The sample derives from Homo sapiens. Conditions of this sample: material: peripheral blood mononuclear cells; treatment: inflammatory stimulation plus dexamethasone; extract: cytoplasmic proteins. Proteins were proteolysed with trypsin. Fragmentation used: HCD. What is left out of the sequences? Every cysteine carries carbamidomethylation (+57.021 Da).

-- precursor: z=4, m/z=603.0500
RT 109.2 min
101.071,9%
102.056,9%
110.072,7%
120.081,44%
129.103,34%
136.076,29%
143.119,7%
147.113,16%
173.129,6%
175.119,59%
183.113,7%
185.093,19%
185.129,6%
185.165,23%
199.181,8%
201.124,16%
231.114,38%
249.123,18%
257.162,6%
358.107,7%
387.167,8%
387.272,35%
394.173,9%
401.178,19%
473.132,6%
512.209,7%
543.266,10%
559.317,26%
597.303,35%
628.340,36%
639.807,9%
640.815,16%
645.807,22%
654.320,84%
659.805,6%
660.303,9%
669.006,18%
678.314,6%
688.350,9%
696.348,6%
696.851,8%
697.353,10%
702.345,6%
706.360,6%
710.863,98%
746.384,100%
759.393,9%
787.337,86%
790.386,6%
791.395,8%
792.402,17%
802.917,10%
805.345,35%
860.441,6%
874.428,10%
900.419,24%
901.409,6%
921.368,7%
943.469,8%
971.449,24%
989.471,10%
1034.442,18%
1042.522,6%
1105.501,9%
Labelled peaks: 175.12: y1, 387.27: y3, 559.32: y5, 688.35: y6, 759.39: y7, 874.43: y8, 597.30: y10++, 654.32: y11++, 710.86: y12++, 746.38: y13++, 802.92: y14++, 860.44: y15++, 669.01: y17+++, 805.35: b6, 989.47: b8, 257.16: y2-NH3, 645.81: y11-NH3++, 702.35: y12-NH3++, 387.17: b3-H2O, 543.27: b4-H2O, 787.34: b6-H2O, 394.17: b6-H2O++, 900.42: b7-H2O, 901.41: b7-NH3, 971.45: b8-H2O, 102.06: a1, 249.12: a2, 185.13: internal IA, 401.18: internal RED, 101.07: Q immonium, 120.08: F immonium, 136.08: Y immonium
First choice: EFQREDIALNYRDAEGDLVR
Match probability: 99%
Could also be: none found
Modifications: none; Chemical formula: C103H161N31O36; Theoretical neutral mass: 2408.1721 Da; Share of listed intensity explained: 69%; Protein's organism: Homo sapiens; Precursor neutral mass: 2408.171 Da; Residues the ladder does not order: E1-Q3, R4-E5, Y11-R12, G16-D17, L18-V19